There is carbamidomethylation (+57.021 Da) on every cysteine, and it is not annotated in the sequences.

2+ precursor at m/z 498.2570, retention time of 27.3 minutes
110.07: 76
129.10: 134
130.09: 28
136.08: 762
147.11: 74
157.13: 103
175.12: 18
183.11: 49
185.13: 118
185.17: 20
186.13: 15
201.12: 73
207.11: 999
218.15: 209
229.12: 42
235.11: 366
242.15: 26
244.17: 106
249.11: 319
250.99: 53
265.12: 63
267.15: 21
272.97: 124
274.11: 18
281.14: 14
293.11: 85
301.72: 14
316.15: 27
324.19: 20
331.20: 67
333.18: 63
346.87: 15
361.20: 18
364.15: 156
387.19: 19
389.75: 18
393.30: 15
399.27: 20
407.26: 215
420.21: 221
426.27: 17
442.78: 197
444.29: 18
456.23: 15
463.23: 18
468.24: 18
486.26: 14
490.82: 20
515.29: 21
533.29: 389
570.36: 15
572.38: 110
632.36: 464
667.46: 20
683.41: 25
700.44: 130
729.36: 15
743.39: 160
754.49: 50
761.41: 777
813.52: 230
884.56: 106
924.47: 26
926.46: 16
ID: AYEVLSDAK
P(correct): 0.99
Calculated mass: 994.4971 Da
Explained intensity: 67%
Observed mass: 994.499 Da
Order not fixed by the main ion series: none
Ions assigned:
110.07: 76 unknown
129.10: 134 y1-H2O
130.09: 28 y1-NH3
136.08: 762 immonium Y
147.11: 74 y1
157.13: 103 unknown
175.12: 18 unknown
183.11: 49 unknown
185.13: 118 unknown
185.17: 20 unknown
186.13: 15 unknown
201.12: 73 y2-NH3
207.11: 999 a2
218.15: 209 y2
229.12: 42 int. EV
235.11: 366 b2
242.15: 26 unknown
244.17: 106 unknown
249.11: 319 unknown
250.99: 53 unknown
265.12: 63 int. YE-CO
267.15: 21 y5(2+)
272.97: 124 unknown
274.11: 18 int. SDA
281.14: 14 unknown
293.11: 85 int. YE
301.72: 14 unknown
316.15: 27 y3-NH3
324.19: 20 unknown
331.20: 67 unknown
333.18: 63 y3
346.87: 15 unknown
361.20: 18 unknown
364.15: 156 b3
387.19: 19 int. LSDA
389.75: 18 unknown
393.30: 15 unknown
399.27: 20 unknown
407.26: 215 unknown
420.21: 221 y4
426.27: 17 unknown
442.78: 197 unknown
444.29: 18 unknown
456.23: 15 unknown
463.23: 18 unknown
468.24: 18 unknown
486.26: 14 unknown
490.82: 20 unknown
515.29: 21 unknown
533.29: 389 y5
570.36: 15 unknown
572.38: 110 unknown
632.36: 464 y6
667.46: 20 unknown
683.41: 25 unknown
700.44: 130 unknown
729.36: 15 unknown
743.39: 160 y7-H2O
754.49: 50 unknown
761.41: 777 y7
813.52: 230 unknown
884.56: 106 unknown
924.47: 26 y8
926.46: 16 unknown

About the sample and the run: The material is from Homo sapiens. Ions fragmented via HCD.